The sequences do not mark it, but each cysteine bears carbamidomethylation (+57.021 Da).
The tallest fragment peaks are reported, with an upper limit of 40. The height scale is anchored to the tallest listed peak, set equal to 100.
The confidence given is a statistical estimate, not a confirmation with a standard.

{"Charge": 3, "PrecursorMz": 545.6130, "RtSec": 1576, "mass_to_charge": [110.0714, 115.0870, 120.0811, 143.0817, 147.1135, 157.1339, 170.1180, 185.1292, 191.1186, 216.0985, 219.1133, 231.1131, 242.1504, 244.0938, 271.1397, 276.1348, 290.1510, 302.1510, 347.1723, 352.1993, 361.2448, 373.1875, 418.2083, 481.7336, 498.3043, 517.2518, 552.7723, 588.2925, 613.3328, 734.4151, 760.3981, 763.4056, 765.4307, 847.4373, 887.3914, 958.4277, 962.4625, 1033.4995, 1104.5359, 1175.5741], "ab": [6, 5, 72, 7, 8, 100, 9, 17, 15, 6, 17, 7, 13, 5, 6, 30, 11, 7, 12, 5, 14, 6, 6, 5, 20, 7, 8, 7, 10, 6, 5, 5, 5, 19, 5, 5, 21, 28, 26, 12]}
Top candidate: AIGAFAAADSFDHK(hib)K
Confidence in the match: 0.90
Could also be: -
Bond coverage: 12 of 14
Source protein: Parvalbumin alpha (Pvalb, P32848)
Position in protein: 15-29
Organism: Mus musculus
Measured neutral mass: 1633.817 Da
Peak identities:
imm. H: 110.0714
int(AA-CO): 115.0870
imm. F: 120.0811
int(AA): 143.0817
y1: 147.1135
a2: 157.1339
b2: 185.1292
int(AF-CO): 191.1186
int(AF): 219.1133
b3: 242.1504
int(GAF): 276.1348
int(AFA): 290.1510
int(GAFA): 347.1723
int(HK(hib)): 352.1993
y2: 361.2448
y7++: 481.7336
y3: 498.3043
y8++: 517.2518
y9++: 552.7723
y10++: 588.2925
y4: 613.3328
y5: 760.3981
y6: 847.4373
y7: 962.4625
y8: 1033.4995
y9: 1104.5359
y10: 1175.5741

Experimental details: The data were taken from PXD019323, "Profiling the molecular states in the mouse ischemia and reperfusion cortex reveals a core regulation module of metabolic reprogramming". The specimen is from Mus musculus. Peptides were generated by digestion with trypsin. Fragmentation: HCD; instrument: Q Exactive Plus.